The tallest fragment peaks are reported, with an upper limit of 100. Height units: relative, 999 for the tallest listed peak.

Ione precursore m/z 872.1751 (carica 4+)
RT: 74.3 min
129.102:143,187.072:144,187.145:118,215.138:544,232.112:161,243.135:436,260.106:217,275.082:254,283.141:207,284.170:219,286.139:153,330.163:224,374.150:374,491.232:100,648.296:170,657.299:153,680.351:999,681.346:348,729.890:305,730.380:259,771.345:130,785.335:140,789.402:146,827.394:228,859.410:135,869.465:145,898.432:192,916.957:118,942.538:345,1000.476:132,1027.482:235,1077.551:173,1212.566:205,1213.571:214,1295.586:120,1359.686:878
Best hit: IESSSSHVAEGQTLDLNC(cam)VVPGQAHAQVTWHK
Probability: 0.90
Formula: C149H233N45O50S
Monoisotopic mass: 3484.6794 Da
Matched intensity: 78%
Bond coverage: 13 of 31
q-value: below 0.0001
Source protein: Heparan sulfate proteoglycan 2 (Hspg2, F1LTJ5)
Protein's organism: Rattus norvegicus
Annotation: 129.10 is y1-H2O, 187.07 is internal EG, 215.14 is a2, 232.11 is internal C(cam)V-CO, 243.14 is b2, 260.11 is internal C(cam)V, 275.08 is internal NC(cam), 283.14 is internal PGQ, 284.17 is y2, 330.16 is b3, 374.15 is internal NC(cam)V, 648.30 is b13-H2O 2+, 657.30 is b13 2+, 680.35 is y12 2+, 729.89 is y13 2+, 771.35 is b15 2+, 827.39 is b8, 869.47 is y7, 898.43 is b9, 1027.48 is b10, 1077.55 is y9, 1212.57 is b12, 1213.57 is b12 iso1, 1295.59 is b13-H2O, 1359.69 is y12

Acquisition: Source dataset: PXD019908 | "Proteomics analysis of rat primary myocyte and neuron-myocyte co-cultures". Taxonomy: Rattus norvegicus. The proteins had been digested by trypsin. The peptides were measured on Q Exactive.